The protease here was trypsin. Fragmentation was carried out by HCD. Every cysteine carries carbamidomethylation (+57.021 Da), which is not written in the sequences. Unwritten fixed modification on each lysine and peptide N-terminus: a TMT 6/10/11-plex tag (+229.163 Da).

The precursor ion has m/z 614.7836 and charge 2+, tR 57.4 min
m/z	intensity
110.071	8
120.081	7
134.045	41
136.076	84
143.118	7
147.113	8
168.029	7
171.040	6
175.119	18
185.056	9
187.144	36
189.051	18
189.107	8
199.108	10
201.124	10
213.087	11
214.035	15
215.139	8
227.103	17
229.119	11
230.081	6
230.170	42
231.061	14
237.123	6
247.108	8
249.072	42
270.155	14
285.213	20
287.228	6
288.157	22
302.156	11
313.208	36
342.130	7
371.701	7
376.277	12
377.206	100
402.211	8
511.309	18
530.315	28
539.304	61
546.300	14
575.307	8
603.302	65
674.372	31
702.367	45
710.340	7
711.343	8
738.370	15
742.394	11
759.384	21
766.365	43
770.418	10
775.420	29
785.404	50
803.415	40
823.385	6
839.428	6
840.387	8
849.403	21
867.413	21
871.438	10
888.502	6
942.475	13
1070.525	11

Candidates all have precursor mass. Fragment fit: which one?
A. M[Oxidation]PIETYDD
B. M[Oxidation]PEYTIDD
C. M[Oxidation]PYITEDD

The answer is B. Matched b and y ions by option: 3 for A, 6 for B and 3 for C.

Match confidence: 99%
Fragment ions:
- 134.045: y1
- 136.076: Y immonium
- 230.170: cleaved tag
- 231.061: y2-H2O
- 249.072: y2
- 377.206: b1
- 539.304: b3-CH4SO
- 575.307: a3
- 603.302: b3
- 702.367: b4-CH4SO
- 738.370: a4
- 766.365: b4
- 803.415: b5-CH4SO
- 849.403: b5-H2O
- 867.413: b5